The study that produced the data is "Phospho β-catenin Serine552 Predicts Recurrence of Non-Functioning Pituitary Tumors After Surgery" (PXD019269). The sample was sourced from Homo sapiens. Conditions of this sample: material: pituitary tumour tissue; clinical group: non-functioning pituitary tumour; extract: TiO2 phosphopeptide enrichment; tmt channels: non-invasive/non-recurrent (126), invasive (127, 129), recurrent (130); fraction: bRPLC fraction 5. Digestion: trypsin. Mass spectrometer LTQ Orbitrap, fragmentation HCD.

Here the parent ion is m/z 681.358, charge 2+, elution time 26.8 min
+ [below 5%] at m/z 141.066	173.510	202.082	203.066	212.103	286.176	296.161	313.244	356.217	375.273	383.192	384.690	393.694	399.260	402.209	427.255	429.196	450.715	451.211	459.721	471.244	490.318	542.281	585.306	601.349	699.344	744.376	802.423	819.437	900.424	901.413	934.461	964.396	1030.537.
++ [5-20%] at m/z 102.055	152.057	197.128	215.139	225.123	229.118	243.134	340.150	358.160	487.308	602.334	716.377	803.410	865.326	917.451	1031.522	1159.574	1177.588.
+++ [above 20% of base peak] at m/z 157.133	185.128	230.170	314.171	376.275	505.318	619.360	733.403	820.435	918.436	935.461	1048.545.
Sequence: ALELDSNNEK[TMT6plex] - 0.99
Modified residues: a TMT 6/10/11-plex tag on K10 | Explained intensity: 91% | Source protein: Peptidyl-prolyl cis-trans isomerase FKBP4 (FKBP4, Q02790) | Protein's organism: Homo sapiens | Neutral mass: 1360.701 Da | Order not shown by the fragments: A1-L2
Peak labels:
185.128: b2
157.133: a2
935.461: y6
820.435: y5
376.275: y1
314.171: b3
619.360: y3
505.318: y2
733.403: y4
1048.545: y7
230.170: intact tag
918.436: y6-NH3
243.134: int LE
215.139: int LE-CO
340.150: int ELD-H2O
225.123: int LE-H2O
1177.588: y8
917.451: y6-H2O
716.377: y4-NH3
803.410: y5-NH3
487.308: y2-H2O
602.334: y3-NH3
358.160: int ELD
102.055: imm(E)
1031.522: y7-NH3
229.118: int LD
1159.574: y8-H2O
802.423: y5-H2O
286.176: a3
202.082: int SN
203.066: int DS
601.349: y3-H2O
1030.537: y7-H2O
459.721: y6-NH3++
399.260: a4
356.217: int LEL
427.255: b4
296.161: b3-H2O
402.209: y5-NH3++
542.281: b5
471.244: int LELD